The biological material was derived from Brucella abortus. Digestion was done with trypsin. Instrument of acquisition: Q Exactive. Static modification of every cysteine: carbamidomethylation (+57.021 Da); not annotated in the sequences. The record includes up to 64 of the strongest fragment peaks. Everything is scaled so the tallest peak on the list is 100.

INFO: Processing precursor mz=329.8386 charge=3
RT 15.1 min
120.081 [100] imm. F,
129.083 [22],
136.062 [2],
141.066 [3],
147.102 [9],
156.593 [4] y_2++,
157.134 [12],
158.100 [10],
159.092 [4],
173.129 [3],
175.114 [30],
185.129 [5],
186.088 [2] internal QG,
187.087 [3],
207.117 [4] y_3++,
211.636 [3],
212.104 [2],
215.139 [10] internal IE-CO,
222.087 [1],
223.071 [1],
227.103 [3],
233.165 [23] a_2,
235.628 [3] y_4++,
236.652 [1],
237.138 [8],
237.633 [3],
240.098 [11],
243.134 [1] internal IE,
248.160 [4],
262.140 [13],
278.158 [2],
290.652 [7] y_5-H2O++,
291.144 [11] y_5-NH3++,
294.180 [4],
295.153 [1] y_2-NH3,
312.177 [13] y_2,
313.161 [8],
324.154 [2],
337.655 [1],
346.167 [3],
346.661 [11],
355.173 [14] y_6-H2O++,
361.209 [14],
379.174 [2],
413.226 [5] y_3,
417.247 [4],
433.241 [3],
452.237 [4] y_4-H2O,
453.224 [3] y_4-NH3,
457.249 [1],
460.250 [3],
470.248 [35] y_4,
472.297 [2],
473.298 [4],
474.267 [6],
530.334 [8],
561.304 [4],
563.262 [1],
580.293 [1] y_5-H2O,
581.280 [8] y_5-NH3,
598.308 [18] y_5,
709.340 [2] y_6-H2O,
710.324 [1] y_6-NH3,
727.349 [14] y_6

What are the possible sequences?
FIEQGTHR
Probability correct: 99%

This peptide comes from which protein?
Hypothetical conserved protein (BruAb2_0394, Q578W1), residues 45 to 52.

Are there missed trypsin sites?
None.